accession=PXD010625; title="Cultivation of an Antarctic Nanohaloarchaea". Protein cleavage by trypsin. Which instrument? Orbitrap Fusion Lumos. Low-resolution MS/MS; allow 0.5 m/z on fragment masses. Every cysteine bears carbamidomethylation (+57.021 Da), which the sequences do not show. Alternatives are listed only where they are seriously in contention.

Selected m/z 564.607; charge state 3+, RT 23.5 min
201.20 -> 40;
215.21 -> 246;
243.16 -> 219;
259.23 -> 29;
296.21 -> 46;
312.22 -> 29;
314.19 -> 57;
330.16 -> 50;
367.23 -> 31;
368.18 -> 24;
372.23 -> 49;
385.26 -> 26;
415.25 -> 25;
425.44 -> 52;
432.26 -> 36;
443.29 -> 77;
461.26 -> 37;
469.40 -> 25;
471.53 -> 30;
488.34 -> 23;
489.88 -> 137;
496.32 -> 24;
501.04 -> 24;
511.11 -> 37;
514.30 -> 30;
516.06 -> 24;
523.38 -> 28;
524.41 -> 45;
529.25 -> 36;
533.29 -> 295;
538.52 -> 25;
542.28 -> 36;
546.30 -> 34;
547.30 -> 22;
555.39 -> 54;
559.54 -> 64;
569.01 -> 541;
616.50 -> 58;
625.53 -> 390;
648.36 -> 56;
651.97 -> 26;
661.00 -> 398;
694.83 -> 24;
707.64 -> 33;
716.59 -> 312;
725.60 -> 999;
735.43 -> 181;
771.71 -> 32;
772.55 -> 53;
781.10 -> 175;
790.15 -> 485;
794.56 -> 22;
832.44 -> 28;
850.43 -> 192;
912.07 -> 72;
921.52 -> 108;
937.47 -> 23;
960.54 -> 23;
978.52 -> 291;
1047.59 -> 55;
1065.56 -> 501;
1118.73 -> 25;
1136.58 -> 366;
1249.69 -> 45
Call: LEEALASGADSSEREK
Certainty: 99%
Matched intensity: 82% | Cleavages seen: 12 of 15
Peak identities:
201.20 -> 40 (unknown);
215.21 -> 246 (a2+);
243.16 -> 219 (b2+);
259.23 -> 29 (y2-NH3+);
296.21 -> 46 (unknown);
312.22 -> 29 (unknown);
314.19 -> 57 (unknown);
330.16 -> 50 (unknown);
367.23 -> 31 (unknown);
368.18 -> 24 (unknown);
372.23 -> 49 (b3+);
385.26 -> 26 (unknown);
415.25 -> 25 (unknown);
425.44 -> 52 (unknown);
432.26 -> 36 (y3+);
443.29 -> 77 (b4+);
461.26 -> 37 (y8++);
469.40 -> 25 (unknown);
471.53 -> 30 (unknown);
488.34 -> 23 (unknown);
489.88 -> 137 (y9++);
496.32 -> 24 (unknown);
501.04 -> 24 (unknown);
511.11 -> 37 (unknown);
514.30 -> 30 (unknown);
516.06 -> 24 (unknown);
523.38 -> 28 (unknown);
524.41 -> 45 (unknown);
529.25 -> 36 (unknown);
533.29 -> 295 (y10++);
538.52 -> 25 (unknown);
542.28 -> 36 (unknown);
546.30 -> 34 (unknown);
547.30 -> 22 (unknown);
555.39 -> 54 (unknown);
559.54 -> 64 (unknown);
569.01 -> 541 (y11++);
616.50 -> 58 (unknown);
625.53 -> 390 (y12++);
648.36 -> 56 (y5+);
651.97 -> 26 (unknown);
661.00 -> 398 (y13++);
694.83 -> 24 (unknown);
707.64 -> 33 (unknown);
716.59 -> 312 (y14-H2O++);
725.60 -> 999 (y14++);
735.43 -> 181 (y6+);
771.71 -> 32 (unknown);
772.55 -> 53 (unknown);
781.10 -> 175 (y15-H2O++);
790.15 -> 485 (y15++);
794.56 -> 22 (unknown);
832.44 -> 28 (y7-H2O+);
850.43 -> 192 (y7+);
912.07 -> 72 (unknown);
921.52 -> 108 (y8+);
937.47 -> 23 (unknown);
960.54 -> 23 (y9-H2O+);
978.52 -> 291 (y9+);
1047.59 -> 55 (unknown);
1065.56 -> 501 (y10+);
1118.73 -> 25 (unknown);
1136.58 -> 366 (y11+);
1249.69 -> 45 (y12+)